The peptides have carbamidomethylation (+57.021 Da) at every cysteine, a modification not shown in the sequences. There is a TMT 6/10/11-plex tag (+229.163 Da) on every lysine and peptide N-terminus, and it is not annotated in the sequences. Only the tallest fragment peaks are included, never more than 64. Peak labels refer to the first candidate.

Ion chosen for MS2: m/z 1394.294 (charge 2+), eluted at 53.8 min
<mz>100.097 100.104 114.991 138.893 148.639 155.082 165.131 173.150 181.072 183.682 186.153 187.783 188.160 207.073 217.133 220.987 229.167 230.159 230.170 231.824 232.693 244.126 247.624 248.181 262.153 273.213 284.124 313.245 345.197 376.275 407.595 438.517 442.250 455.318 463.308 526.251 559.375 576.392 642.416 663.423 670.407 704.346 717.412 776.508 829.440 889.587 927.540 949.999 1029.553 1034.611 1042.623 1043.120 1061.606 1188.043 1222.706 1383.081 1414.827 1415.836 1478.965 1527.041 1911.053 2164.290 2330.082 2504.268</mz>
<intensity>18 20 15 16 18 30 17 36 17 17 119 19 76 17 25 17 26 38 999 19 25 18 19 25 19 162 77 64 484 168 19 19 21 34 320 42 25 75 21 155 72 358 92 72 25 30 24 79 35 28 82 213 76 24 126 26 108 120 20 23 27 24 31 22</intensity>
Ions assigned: 155.082 [internal PG], 230.170 [whole tag], 284.124 [internal PGE], 345.197 [b1], 376.275 [y1], 442.250 [b2], 455.318 [internal KP], 463.308 [y2], 526.251 [internal PGELE], 576.392 [y3], 663.423 [y4], 670.407 [internal KPSQ], 704.346 [b4], 717.412 [internal PFDK], 776.508 [y5], 889.587 [y6], 949.999 [b13^2+], 1042.623 [y15^2+], 1061.606 [b5], 1414.827 [y11], 1415.836 [y11 M+1]
Shortlist: {"DPFDKPSQPGELEILSISK": 0.99}
Formula: C118[13C]12H210N25[15N]3O38 | Calculated mass: 2786.5674 Da | Intensity explained: 69% | Bonds covered: 11 of 18 | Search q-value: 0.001 | Organism: Mus musculus | Measured neutral mass: 2786.573 Da

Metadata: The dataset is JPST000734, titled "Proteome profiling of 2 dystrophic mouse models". This sample is of Mus musculus origin. Sample conditions: strain: C57BL/6 background; material: tibialis anterior muscle; health: mixed: healthy and Duchenne muscular dystrophy models; time: 80 weeks of age; multiplexed genotypes: wild type, mdx, mdx52 (3 mice each); fraction: IEF fraction 34. Protease: trypsin. Spectra were acquired by HCD fragmentation; the instrument was Q Exactive.